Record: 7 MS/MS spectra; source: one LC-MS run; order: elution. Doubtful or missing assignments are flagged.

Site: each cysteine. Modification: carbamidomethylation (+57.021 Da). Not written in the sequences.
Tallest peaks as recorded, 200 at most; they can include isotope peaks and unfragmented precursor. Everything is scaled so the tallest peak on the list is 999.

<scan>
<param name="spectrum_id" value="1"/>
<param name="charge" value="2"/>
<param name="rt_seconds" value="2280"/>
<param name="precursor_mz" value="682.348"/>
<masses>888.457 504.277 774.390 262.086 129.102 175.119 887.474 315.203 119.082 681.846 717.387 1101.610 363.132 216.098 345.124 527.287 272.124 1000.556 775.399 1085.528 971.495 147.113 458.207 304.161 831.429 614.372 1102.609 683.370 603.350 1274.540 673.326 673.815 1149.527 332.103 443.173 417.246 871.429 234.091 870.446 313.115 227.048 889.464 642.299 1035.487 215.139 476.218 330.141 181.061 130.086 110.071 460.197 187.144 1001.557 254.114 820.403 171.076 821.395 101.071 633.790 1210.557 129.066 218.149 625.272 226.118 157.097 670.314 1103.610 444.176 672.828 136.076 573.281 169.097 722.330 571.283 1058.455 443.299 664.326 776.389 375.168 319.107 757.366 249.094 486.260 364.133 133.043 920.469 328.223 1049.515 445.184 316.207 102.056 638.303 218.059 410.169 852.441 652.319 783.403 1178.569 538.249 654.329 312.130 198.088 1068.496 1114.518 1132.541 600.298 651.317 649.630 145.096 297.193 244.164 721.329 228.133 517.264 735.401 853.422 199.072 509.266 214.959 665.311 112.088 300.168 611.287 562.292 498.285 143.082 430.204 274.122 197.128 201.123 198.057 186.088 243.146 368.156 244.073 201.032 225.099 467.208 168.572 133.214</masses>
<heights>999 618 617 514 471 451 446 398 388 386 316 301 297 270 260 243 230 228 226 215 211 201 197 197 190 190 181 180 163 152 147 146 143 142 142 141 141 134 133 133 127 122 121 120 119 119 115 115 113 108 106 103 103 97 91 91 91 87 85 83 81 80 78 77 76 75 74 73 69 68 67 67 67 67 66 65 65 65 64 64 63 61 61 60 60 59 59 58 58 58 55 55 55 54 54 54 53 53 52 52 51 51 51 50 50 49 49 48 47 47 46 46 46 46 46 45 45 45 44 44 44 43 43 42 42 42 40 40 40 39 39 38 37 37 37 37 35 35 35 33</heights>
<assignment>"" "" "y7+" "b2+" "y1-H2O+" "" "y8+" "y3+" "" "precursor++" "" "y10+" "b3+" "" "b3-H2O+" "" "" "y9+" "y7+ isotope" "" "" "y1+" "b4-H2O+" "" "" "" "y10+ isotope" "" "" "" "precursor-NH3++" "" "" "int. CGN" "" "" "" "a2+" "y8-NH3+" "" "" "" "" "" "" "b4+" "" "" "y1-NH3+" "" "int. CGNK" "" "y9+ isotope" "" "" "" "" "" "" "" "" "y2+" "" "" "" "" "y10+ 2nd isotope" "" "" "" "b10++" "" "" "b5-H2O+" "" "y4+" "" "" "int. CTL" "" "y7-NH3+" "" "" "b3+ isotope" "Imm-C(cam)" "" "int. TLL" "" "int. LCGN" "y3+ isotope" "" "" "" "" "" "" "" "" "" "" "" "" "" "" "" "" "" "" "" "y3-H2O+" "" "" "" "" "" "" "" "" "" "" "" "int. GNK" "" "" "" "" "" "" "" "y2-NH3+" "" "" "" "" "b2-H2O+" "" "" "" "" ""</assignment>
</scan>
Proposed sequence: TCTLLCGNKPAK via the M+1 peak (99%)
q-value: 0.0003; Protein match: Transmembrane 9 superfamily member (DPMN_057215, A0A9D4CU10); Neutral mass: 1362.681 Da (M+1 peak); Order not fixed by the main ion series: T1-C2, C6-N8

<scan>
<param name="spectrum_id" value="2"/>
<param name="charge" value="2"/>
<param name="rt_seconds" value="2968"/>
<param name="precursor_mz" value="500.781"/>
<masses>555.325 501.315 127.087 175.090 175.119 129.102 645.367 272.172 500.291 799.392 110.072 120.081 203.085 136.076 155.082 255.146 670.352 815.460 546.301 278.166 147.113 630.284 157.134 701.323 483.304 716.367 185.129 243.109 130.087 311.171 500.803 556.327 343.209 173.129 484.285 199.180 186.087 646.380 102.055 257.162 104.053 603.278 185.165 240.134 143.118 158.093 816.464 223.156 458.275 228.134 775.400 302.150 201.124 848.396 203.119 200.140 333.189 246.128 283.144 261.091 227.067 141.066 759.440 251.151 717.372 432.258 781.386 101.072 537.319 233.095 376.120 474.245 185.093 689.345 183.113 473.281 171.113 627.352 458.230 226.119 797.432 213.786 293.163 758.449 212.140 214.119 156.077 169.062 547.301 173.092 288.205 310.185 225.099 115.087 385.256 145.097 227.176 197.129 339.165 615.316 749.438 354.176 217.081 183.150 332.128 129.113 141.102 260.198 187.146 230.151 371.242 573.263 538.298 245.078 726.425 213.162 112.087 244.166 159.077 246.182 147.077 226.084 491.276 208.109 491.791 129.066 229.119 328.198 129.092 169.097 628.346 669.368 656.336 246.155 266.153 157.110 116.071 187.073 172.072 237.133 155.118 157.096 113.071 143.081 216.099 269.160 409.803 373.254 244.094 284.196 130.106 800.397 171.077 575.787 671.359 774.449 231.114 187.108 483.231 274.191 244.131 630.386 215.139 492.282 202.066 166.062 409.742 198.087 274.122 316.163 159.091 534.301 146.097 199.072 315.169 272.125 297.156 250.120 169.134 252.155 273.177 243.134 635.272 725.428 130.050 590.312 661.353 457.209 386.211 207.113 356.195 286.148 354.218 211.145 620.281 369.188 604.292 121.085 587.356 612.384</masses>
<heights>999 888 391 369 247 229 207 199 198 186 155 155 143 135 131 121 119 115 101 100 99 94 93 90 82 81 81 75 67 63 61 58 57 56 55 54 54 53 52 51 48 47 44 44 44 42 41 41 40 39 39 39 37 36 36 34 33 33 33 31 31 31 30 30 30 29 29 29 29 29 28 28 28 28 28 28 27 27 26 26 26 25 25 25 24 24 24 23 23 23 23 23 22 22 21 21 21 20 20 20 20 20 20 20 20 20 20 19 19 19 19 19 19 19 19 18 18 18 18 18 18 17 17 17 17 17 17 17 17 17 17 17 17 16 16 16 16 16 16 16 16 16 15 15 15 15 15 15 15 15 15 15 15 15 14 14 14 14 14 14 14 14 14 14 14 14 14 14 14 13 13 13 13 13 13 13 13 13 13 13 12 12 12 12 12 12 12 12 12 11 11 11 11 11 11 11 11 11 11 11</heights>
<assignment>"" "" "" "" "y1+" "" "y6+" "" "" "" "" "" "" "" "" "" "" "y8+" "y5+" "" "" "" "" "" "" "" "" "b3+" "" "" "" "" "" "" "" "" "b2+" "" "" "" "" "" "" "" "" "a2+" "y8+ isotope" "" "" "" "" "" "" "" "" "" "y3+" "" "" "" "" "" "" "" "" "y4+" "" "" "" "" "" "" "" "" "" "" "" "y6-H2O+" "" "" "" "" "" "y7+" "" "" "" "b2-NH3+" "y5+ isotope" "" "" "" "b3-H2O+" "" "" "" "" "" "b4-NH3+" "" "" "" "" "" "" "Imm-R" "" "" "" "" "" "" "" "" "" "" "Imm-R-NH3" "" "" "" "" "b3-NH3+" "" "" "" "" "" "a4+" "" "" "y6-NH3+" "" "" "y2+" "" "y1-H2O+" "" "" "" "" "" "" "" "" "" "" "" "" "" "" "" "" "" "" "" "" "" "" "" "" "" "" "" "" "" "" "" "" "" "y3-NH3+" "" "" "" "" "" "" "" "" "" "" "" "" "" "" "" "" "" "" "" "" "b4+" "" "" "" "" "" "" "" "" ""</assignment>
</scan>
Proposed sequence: ANGIVNVSAR (90%)
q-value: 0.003; Neutral mass: 999.547 Da; Termini: one end was not made by the enzyme; Order not fixed by the main ion series: A1-N2

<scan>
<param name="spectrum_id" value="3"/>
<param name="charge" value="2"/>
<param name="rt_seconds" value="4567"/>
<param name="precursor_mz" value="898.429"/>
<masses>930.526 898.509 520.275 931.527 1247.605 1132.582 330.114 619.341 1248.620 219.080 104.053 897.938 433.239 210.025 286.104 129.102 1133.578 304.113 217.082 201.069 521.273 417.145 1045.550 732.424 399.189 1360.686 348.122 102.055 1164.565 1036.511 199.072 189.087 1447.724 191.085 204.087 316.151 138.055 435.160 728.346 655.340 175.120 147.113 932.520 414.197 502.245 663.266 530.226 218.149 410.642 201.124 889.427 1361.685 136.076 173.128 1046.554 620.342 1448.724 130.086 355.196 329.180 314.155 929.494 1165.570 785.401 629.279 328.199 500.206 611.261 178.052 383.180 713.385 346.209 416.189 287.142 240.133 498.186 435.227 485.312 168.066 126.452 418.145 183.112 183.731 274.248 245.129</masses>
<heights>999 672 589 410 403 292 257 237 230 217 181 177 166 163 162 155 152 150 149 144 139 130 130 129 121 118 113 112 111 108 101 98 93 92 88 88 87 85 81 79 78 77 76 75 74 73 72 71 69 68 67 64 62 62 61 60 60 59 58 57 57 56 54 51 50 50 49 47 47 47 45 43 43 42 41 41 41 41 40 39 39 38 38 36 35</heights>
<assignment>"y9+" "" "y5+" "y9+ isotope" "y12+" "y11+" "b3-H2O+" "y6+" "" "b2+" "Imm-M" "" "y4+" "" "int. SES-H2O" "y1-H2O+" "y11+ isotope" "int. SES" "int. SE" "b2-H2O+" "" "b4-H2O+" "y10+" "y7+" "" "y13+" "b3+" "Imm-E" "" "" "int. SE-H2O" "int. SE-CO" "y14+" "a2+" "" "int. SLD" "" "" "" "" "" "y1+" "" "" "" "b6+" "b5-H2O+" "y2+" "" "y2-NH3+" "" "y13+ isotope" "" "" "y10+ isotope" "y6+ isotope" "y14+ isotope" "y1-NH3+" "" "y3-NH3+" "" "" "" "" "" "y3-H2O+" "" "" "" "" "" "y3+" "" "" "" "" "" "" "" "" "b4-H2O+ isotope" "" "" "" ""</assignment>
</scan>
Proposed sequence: MSESLDSDPTLVSSQAK via the M+1 peak (99%)
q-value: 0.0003; Protein match: Ras-related protein Rab-3 (DPMN_030407, A0A9D4M2K0); Neutral mass: 1794.843 Da (M+1 peak); Order not fixed by the main ion series: M1-S2, P9-T10

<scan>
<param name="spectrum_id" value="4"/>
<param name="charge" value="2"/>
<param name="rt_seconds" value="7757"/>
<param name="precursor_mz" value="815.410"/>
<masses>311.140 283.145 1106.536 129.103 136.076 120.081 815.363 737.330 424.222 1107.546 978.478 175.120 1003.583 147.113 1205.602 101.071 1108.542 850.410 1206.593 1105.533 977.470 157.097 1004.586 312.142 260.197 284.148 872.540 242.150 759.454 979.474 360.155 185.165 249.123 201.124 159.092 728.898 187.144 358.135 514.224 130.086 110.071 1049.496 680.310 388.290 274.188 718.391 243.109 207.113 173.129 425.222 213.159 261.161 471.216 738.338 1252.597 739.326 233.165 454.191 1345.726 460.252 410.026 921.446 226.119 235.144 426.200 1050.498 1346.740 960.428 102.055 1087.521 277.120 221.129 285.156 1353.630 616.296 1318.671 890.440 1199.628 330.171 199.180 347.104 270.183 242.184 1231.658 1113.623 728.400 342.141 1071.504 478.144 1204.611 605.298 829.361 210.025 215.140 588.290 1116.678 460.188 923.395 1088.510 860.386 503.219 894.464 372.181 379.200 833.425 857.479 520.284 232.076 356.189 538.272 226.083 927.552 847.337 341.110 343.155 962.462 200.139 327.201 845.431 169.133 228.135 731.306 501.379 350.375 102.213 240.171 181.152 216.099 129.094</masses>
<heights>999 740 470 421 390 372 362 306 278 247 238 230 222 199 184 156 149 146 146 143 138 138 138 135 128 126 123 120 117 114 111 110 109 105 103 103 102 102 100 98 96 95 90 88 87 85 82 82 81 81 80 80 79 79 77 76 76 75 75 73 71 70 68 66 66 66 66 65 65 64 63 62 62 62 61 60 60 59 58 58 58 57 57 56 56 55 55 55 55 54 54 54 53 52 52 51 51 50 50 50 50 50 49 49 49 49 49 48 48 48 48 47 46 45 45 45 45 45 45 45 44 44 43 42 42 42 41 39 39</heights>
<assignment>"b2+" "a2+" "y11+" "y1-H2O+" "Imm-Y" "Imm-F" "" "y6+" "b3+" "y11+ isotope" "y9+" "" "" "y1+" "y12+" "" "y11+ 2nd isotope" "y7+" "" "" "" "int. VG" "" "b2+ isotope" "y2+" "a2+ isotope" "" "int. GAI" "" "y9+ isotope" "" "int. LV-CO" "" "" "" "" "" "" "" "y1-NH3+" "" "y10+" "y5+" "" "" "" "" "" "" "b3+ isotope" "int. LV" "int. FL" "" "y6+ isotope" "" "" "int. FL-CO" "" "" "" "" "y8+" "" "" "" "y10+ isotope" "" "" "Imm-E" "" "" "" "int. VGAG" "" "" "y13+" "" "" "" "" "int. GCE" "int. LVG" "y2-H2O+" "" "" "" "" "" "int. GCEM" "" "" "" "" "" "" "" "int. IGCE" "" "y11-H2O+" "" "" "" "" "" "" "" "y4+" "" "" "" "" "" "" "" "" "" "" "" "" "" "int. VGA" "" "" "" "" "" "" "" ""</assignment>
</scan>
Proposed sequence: YFLVGAGAIGCEMLK via the M+1 peak (99%)
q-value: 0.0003; Protein match: E1 ubiquitin-activating enzyme (DPMN_121144, A0A9D4JP70); Neutral mass: 1628.805 Da (M+1 peak); Order not fixed by the main ion series: Y1-F2, E12-M13

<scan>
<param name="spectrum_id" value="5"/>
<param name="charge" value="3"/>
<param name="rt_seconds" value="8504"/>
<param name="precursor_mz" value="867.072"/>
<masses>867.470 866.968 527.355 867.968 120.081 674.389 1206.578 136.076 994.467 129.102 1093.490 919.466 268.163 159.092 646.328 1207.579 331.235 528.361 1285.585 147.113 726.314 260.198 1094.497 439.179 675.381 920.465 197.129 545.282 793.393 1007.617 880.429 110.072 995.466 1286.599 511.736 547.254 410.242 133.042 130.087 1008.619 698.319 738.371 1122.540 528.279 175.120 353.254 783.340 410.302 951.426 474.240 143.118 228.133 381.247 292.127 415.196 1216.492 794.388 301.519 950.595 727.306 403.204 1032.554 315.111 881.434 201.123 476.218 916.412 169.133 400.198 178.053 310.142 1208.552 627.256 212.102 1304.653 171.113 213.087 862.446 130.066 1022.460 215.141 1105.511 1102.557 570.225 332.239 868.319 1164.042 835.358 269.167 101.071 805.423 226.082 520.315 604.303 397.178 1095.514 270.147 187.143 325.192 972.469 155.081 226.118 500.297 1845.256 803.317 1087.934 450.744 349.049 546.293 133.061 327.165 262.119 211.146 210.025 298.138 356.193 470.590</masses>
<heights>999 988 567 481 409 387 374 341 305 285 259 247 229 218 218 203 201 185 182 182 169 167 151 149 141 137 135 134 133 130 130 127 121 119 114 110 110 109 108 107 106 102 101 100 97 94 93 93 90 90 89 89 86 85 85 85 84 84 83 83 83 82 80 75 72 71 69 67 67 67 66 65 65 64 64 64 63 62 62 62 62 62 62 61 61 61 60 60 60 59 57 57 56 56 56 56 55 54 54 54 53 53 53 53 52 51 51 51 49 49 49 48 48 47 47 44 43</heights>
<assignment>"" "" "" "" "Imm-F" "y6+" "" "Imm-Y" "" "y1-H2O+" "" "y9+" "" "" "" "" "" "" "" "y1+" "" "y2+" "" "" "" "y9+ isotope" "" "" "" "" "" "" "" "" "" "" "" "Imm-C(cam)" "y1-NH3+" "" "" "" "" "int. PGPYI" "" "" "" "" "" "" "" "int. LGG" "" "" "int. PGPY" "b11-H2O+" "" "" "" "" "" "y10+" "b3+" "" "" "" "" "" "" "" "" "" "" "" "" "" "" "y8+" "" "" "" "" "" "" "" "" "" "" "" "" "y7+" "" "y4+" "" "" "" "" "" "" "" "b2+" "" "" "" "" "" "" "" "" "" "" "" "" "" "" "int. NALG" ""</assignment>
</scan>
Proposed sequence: GPCLTEDTSLCFNALGGMPGPYIK via the M+1 peak (85%)
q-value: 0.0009; Neutral mass: 2598.194 Da (M+1 peak); Order not fixed by the main ion series: G1-P2, L4-A14, P19-G20, P21-Y22

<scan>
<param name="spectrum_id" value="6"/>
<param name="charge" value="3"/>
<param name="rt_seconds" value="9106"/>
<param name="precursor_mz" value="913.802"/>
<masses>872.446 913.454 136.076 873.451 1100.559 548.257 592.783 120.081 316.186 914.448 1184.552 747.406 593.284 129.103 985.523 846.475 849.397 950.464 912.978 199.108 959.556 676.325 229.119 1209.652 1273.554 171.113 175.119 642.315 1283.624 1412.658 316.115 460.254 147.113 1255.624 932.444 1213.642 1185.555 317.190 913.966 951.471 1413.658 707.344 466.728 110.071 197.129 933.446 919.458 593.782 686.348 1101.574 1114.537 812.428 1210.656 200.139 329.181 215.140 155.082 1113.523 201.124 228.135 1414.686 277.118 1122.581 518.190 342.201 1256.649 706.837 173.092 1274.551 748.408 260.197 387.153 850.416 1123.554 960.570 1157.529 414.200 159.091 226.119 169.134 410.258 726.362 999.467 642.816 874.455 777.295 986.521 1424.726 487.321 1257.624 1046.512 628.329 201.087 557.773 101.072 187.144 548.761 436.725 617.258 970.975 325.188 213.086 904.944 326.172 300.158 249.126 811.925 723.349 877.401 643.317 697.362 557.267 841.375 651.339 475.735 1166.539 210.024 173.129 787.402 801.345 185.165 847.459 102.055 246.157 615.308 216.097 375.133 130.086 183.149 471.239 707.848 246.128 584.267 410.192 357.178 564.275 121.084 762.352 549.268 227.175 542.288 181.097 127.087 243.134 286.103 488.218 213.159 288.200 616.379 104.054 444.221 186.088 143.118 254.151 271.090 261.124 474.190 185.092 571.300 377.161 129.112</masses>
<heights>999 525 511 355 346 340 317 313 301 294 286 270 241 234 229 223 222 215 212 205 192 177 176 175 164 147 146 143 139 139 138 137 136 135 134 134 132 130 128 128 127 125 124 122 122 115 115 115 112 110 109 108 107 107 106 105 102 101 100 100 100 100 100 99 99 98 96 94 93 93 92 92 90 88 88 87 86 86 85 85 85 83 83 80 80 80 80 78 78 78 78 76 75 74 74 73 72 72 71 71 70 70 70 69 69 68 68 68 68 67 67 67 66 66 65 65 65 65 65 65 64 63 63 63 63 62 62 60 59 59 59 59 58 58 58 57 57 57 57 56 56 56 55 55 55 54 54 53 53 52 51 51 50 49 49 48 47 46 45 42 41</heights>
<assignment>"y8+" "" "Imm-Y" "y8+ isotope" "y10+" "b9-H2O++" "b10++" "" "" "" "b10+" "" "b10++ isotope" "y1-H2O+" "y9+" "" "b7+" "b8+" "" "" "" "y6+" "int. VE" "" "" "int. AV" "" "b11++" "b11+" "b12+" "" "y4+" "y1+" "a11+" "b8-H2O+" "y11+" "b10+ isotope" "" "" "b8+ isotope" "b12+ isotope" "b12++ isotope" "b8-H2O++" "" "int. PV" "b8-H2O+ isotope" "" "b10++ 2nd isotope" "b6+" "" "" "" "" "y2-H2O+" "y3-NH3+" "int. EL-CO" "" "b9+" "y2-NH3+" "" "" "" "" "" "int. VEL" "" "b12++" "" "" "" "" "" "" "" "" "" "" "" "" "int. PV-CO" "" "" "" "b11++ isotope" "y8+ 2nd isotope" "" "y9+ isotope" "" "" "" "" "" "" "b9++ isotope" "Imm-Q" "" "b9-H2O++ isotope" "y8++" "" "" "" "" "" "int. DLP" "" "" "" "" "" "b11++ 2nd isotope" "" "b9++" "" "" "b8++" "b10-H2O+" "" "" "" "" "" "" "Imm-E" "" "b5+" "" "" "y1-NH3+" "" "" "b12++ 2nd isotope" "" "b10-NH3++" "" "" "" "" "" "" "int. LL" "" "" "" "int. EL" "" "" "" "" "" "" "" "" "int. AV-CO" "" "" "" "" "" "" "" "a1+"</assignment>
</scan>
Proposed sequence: REESLAYTYAVELLDLPVSENQAK via the M+1 peak (99%)
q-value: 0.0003; Protein match: EMC1 first beta-propeller domain-containing protein (DPMN_125826, A0A9D4JXJ8); Neutral mass: 2738.384 Da (M+1 peak); Order not fixed by the main ion series: R1-L5, P17-V18, S19-E20, N21-A23

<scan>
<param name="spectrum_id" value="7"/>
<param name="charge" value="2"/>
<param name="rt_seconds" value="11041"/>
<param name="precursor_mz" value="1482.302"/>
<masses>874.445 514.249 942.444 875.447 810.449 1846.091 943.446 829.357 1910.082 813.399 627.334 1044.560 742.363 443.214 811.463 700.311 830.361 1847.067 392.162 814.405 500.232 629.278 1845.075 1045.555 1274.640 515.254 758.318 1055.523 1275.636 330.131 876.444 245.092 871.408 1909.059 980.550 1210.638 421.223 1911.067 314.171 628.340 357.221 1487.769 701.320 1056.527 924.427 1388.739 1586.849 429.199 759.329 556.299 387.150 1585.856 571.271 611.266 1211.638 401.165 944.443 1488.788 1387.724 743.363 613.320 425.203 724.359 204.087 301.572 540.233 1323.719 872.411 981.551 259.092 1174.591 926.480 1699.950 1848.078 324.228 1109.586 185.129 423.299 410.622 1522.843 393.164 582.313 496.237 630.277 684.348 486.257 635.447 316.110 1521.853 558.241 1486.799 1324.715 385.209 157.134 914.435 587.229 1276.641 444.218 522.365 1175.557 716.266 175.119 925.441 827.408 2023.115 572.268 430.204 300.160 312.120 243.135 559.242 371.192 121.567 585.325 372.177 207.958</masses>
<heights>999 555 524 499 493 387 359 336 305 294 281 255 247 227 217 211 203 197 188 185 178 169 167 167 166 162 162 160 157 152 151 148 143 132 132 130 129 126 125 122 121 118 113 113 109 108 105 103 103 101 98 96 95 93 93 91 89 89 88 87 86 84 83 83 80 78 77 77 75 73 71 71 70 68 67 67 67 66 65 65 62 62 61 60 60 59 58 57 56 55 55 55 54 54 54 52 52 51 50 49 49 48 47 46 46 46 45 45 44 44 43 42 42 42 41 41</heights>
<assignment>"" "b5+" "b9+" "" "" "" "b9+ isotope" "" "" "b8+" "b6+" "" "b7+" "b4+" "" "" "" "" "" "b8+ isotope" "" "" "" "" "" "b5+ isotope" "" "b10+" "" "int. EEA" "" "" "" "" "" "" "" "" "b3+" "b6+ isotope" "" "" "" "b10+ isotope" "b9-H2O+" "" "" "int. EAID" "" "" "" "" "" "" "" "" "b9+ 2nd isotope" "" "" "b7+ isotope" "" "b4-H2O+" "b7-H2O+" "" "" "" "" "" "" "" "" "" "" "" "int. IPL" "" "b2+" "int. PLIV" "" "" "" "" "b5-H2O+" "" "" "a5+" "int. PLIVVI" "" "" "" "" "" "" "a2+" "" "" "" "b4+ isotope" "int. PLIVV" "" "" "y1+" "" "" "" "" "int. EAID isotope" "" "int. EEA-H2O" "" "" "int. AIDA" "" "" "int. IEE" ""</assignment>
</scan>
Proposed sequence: AIEEAIDAEIPLIVVITEGIPQQDMVR via the M+1 peak (65%) / AIEEAIDAEIPLIVVITEGIPQ(+0.98)QDMVR (15%) / AIEEAIDAEIPLIVVITEGIPQQ(+0.98)DMVR (10%)
A deamidated peptide is hard to tell from a heavier isotope of the unmodified one.
Protein match: Succinate--CoA ligase [ADP/GDP-forming] subunit alpha, mitochondrial (DPMN_165369, A0A9D4IWB7); Neutral mass: 2962.589 Da (M+1 peak)

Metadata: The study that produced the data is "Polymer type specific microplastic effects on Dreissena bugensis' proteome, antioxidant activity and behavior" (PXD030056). Biological source: Dreissena rostriformis bugensis. Recorded for this sample: material: digestive gland. The proteins had been digested by trypsin. Instrument used: Q Exactive HF-X.